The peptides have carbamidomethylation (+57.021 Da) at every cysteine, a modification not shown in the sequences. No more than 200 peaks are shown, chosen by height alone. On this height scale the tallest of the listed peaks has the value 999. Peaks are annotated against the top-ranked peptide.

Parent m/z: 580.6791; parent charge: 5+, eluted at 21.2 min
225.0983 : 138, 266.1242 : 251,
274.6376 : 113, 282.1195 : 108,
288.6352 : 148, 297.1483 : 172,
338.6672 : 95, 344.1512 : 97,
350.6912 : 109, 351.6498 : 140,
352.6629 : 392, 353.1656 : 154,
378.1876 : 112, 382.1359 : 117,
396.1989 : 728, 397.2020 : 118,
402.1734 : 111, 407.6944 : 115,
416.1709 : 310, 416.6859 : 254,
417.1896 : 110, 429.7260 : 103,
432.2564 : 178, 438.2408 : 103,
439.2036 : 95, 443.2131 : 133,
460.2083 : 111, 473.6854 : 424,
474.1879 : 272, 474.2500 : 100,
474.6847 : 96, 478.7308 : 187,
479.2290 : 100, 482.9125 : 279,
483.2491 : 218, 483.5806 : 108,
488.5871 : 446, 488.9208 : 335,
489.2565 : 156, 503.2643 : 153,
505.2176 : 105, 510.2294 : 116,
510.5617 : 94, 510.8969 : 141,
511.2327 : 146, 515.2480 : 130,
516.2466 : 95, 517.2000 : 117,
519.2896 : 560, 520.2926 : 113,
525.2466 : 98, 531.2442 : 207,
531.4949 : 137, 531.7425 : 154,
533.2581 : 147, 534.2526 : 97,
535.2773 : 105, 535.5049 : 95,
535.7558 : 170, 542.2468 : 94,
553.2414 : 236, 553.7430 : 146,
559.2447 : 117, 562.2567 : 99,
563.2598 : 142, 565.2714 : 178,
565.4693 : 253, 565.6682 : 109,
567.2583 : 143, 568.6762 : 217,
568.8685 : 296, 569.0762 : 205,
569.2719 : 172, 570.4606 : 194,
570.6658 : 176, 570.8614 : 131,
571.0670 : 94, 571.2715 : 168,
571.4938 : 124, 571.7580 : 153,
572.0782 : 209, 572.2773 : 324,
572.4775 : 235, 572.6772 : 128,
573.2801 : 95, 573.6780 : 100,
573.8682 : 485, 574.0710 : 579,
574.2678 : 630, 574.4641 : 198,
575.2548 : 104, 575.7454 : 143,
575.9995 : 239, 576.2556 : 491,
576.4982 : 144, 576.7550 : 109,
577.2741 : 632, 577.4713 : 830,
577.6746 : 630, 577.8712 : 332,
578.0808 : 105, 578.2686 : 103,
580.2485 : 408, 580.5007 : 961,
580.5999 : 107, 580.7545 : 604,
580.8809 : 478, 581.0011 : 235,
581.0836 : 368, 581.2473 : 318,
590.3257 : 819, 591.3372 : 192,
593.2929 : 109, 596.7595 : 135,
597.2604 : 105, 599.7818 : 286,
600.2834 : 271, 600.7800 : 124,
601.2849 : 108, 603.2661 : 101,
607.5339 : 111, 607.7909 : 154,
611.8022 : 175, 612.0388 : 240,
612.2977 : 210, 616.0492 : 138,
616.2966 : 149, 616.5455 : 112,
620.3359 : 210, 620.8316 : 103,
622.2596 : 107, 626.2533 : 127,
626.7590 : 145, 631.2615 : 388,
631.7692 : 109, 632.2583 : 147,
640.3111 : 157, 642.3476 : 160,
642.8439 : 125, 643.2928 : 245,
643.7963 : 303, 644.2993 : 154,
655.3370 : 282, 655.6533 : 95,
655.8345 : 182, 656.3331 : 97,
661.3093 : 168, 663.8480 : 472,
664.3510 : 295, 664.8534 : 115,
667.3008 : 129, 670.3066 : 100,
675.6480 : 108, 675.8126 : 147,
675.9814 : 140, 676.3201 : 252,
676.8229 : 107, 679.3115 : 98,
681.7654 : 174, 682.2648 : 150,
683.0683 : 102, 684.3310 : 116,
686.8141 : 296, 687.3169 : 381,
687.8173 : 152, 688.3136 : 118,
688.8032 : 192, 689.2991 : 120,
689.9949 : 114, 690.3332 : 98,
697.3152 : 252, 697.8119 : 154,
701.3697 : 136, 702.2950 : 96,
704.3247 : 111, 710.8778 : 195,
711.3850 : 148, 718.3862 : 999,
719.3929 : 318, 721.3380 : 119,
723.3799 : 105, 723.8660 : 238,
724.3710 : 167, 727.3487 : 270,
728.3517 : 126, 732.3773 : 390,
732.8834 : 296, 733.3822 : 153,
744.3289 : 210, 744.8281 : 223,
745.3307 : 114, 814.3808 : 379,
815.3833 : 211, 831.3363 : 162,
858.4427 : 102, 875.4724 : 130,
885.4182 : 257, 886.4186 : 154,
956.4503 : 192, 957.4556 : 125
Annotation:
282.1195: b3+
288.6352: b5++
344.1512: b6-NH3++
350.6912: y7-H2O++
352.6629: b6++
353.1656: b6++ 13C
432.2564: y4+
439.2036: b4+
519.2896: y5+
520.2926: y5+ 13C
559.2447: b5-NH3+
576.2556: b5+
577.2741: parent-NH3^5
577.4713: parent-NH3^5 13C
577.6746: parent-NH3^5 13C2
577.8712: parent-NH3^5 13C3
590.3257: y6+
607.7909: y13++
676.3201: y14++
676.8229: y14++ 13C
701.3697: y7-NH3+
704.3247: b6+
718.3862: y7+
719.3929: y7+ 13C
First choice: HGSR(cit)HQLQSADSSRHSGTGHGQASSAVR
Certainty: 35%

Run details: This one is from Homo sapiens. Sample details: material: reconstructed human epidermis. Proteins were cut into peptides with trypsin. Spectrometer: Q Exactive HF.